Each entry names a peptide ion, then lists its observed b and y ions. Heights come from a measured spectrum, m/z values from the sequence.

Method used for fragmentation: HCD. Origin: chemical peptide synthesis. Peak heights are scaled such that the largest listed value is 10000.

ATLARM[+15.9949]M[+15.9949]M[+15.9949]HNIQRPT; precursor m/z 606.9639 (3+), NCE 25
173.092 = 2500 "b2+"
217.118 = 3000 "y2+"
373.219 = 1100 "y3+"
404.196 = 900 "b7++"
433.236 = 2000 "y7++"
477.714 = 800 "b8++"
501.278 = 5200 "y4+"
506.753 = 900 "y8++"
513.314 = 600 "b5+"
546.243 = 5601 "b9++"
603.265 = 10000 "b10++"
614.362 = 7002 "y5+"
653.789 = 1100 "y10++"
659.807 = 4500 "b11++"
723.836 = 1600 "b12++"
728.405 = 7900 "y6+"
731.839 = 900 "y11++"
767.358 = 3899 "y12++"
801.887 = 2300 "b13++"
823.900 = 3701 "y13++"
865.464 = 1500 "y7+"

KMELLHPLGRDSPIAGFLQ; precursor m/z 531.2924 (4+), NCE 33
147.076 = 10000 "y1+"
260.160 = 1400 "y2+"
376.710 = 300 "b6++"
459.915 = 100 "b12+++"
492.266 = 300 "b13+++"
502.269 = 200 "b4+"
529.961 = 600 "b14+++"
553.640 = 1100 "b15+++"
572.647 = 3899 "b16+++"
615.353 = 500 "b5+"
621.676 = 300 "y17+++"
689.369 = 400 "b12++"
737.895 = 300 "b13++"
752.412 = 1100 "b6+"
754.404 = 200 "y14++"
794.437 = 1000 "b14++"
829.956 = 500 "b15++"
849.465 = 200 "b7+"
858.467 = 6802 "b16++"
932.001 = 2000 "b17++"

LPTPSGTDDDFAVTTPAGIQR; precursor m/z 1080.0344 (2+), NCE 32
175.119 = 1700 "y1+"
211.144 = 3799 "b2+"
303.178 = 1400 "y2+"
312.192 = 2400 "b3+"
473.283 = 1000 "y4+"
544.320 = 1100 "y5+"
641.373 = 9502 "y6+"
742.421 = 3101 "y7+"
843.468 = 10000 "y8+"
884.400 = 800 "b9+"
924.442 = 7202 "y18++"
942.537 = 4700 "y9+"
974.966 = 1300 "y19++"
1013.574 = 5200 "y10+"
1160.642 = 3999 "y11+"
1275.669 = 3201 "y12+"
1390.696 = 2300 "y13+"
1505.723 = 1700 "y14+"
1606.771 = 1000 "y15+"
1663.792 = 1500 "y16+"
1750.824 = 1200 "y17+"
1847.877 = 3301 "y18+"

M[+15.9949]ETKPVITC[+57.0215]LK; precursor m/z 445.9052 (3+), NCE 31
147.113 = 900 "y1+"
260.197 = 1500 "y2+"
261.141 = 300 "y4++"
277.085 = 800 "b2+"
302.144 = 200 "b5++"
317.683 = 400 "y5++"
351.678 = 100 "b6++"
378.133 = 300 "b3+"
415.744 = 1200 "y7++"
420.228 = 2200 "y3+"
479.791 = 300 "y8++"
506.228 = 300 "b4+"
521.275 = 10000 "y4+"
603.281 = 100 "b5+"
634.359 = 6099 "y5+"
702.349 = 700 "b6+"
733.428 = 1100 "y6+"
830.480 = 3899 "y7+"

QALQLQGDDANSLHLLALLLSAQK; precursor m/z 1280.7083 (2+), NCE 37
147.113 = 1100 "y1+"
200.103 = 5498 "b2+"
275.171 = 1600 "y2+"
313.187 = 10000 "b3+"
346.208 = 2600 "y3+"
433.241 = 6099 "y4+"
441.246 = 2700 "b4+"
546.325 = 3201 "y5+"
554.330 = 1200 "b5+"
659.409 = 2800 "y6+"
660.424 = 900 "y12++"
739.410 = 300 "b7+"
772.493 = 1500 "y7+"
843.530 = 2300 "y8+"
956.614 = 2000 "y9+"
1069.698 = 1500 "y10+"
1206.757 = 1500 "y11+"
1406.873 = 300 "y13+"
1491.719 = 400 "b14+"
1591.953 = 400 "y15+"
1706.980 = 300 "y16+"
1879.028 = 500 "y18+"

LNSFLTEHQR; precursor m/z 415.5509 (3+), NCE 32
175.119 = 2500 "y1+"
220.622 = 600 "y3++"
228.134 = 1100 "b2+"
285.143 = 200 "y4++"
303.178 = 1801 "y2+"
335.667 = 1500 "y5++"
392.209 = 1899 "y6++"
440.236 = 3701 "y3+"
465.743 = 700 "y7++"
509.259 = 700 "y8++"
566.281 = 100 "y9++"
569.279 = 3501 "y4+"
670.327 = 10000 "y5+"
783.411 = 5698 "y6+"
930.479 = 1000 "y7+"
1017.511 = 100 "y8+"

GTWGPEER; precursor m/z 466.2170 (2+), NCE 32
159.076 = 900 "b2+"
175.119 = 1100 "y1+"
265.632 = 1100 "y4++"
304.162 = 1700 "y2+"
387.182 = 600 "y6++"
433.204 = 200 "y3+"
530.257 = 4800 "y4+"
587.278 = 10000 "y5+"
773.358 = 3301 "y6+"

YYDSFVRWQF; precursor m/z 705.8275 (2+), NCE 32
166.086 = 700 "y1+"
294.145 = 200 "y2+"
327.134 = 1600 "b2+"
442.161 = 1400 "b3+"
480.224 = 300 "y3+"
529.193 = 200 "b4+"
636.325 = 2600 "y4+"
735.394 = 3000 "y5+"
882.462 = 2100 "y6+"
931.431 = 1100 "b7+"
969.494 = 4900 "y7+"
1084.521 = 10000 "y8+"
1117.510 = 400 "b8+"
1245.569 = 200 "b9+"
1247.584 = 2000 "y9+"

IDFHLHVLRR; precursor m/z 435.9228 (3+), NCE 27
175.119 = 700 "y1+"
229.118 = 700 "b2+"
272.190 = 100 "y4++"
340.719 = 500 "y5++"
397.261 = 1500 "y6++"
444.304 = 200 "y3+"
465.791 = 1899 "y7++"
513.246 = 200 "b4+"
539.325 = 5698 "y8++"
596.839 = 10000 "y9++"

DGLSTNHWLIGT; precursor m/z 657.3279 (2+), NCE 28
120.066 = 2200 "y1+"
173.056 = 400 "b2+"
177.087 = 3899 "y2+"
286.140 = 800 "b3+"
290.171 = 1500 "y3+"
373.172 = 400 "b4+"
403.255 = 100 "y4+"
456.204 = 1200 "b8++"
512.746 = 2500 "b9++"
569.288 = 800 "b10++"
589.334 = 200 "y5+"
597.799 = 500 "b11++"
725.321 = 900 "b7+"
840.436 = 300 "y7+"
911.401 = 2500 "b8+"
941.484 = 400 "y8+"
1024.485 = 10000 "b9+"
1028.516 = 1000 "y9+"
1137.569 = 4700 "b10+"
1194.590 = 500 "b11+"

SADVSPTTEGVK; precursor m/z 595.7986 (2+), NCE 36
147.113 = 600 "y1+"
159.076 = 5000 "b2+"
246.181 = 200 "y2+"
274.103 = 10000 "b3+"
303.203 = 1801 "y3+"
366.200 = 700 "y7++"
373.172 = 600 "b4+"
409.716 = 200 "y8++"
432.245 = 800 "y4+"
460.204 = 400 "b5+"
533.293 = 1300 "y5+"
634.341 = 1000 "y6+"
731.393 = 6602 "y7+"
818.425 = 6899 "y8+"
917.494 = 1200 "y9+"
1032.521 = 1700 "y10+"

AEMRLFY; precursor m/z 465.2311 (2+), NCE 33
182.081 = 10000 "y1+"
201.087 = 984 "b2+"
329.150 = 1476 "y2+"
442.234 = 656 "y3+"
488.229 = 2952 "b4+"
598.335 = 2458 "y4+"
601.313 = 1968 "b5+"
729.375 = 7705 "y5+"
748.381 = 2131 "b6+"
858.418 = 820 "y6+"

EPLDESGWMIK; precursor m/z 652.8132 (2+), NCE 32
147.113 = 5298 "y1+"
227.103 = 600 "b2+"
260.197 = 4299 "y2+"
340.187 = 100 "b3+"
391.237 = 3799 "y3+"
455.214 = 300 "b4+"
577.317 = 1400 "y4+"
584.256 = 100 "b5+"
588.292 = 2000 "y10++"
634.338 = 4299 "y5+"
721.370 = 9902 "y6+"
850.413 = 6299 "y7+"
914.389 = 300 "b8+"
965.440 = 10000 "y8+"
1045.430 = 100 "b9+"
1078.524 = 4099 "y9+"
1175.577 = 200 "y10+"